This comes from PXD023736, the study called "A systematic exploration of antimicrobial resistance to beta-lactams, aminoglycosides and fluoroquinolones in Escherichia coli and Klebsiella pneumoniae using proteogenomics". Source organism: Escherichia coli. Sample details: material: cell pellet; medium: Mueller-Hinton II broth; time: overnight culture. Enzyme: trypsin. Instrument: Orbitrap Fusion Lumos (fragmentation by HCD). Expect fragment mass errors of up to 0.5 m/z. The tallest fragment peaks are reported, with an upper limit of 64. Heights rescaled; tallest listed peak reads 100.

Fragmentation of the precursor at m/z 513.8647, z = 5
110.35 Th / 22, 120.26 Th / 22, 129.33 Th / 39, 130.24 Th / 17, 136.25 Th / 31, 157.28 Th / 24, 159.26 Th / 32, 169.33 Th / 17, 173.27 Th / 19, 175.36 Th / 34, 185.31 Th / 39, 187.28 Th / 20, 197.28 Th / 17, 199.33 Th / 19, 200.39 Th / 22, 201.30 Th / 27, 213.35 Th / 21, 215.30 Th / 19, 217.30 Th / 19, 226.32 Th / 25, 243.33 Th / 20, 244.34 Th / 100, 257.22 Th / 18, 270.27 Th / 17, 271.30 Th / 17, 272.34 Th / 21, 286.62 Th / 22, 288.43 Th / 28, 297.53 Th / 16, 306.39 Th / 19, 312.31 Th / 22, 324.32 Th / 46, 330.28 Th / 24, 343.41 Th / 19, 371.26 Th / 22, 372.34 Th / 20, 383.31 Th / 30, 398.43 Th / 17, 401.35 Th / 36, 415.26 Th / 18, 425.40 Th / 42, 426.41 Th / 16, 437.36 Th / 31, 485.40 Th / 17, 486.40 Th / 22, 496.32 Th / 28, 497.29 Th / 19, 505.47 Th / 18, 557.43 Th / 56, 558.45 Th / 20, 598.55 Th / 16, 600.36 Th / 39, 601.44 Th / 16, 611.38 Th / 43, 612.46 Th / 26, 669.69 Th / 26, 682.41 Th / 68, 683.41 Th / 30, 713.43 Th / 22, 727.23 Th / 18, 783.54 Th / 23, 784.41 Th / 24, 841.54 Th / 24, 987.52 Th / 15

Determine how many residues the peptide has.
The peptide has 22 residues.

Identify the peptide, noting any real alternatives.
ADHIYLATDLDREGEAIAWHLR [very strong]

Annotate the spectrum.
{"110.35": "H immonium", "136.25": "Y immonium", "157.28": "y1-H2O", "159.26": "W immonium", "175.36": "y1", "187.28": "b2", "213.35": "y3^2", "270.27": "y2-H2O", "288.43": "y2", "324.32": "b3", "398.43": "y6^2", "425.40": "y3", "426.41": "y3 M+1", "437.36": "b4", "557.43": "b10^2", "600.36": "b5", "601.44": "b5 M+1", "611.38": "y4", "669.69": "y11^2", "682.41": "y5", "683.41": "y5 M+1", "713.43": "b6", "727.23": "y12^2", "783.54": "y13^2", "784.41": "b7"}

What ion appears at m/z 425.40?
That's y3 at m/z 425.40, in other words the last 3 residues (HLR), charge 1+.

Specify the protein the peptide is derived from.
DNA topoisomerase 1 (topA, P06612), residues 103 to 124.

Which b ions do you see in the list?
b2, b3, b4, b5, b6, b7 and b10.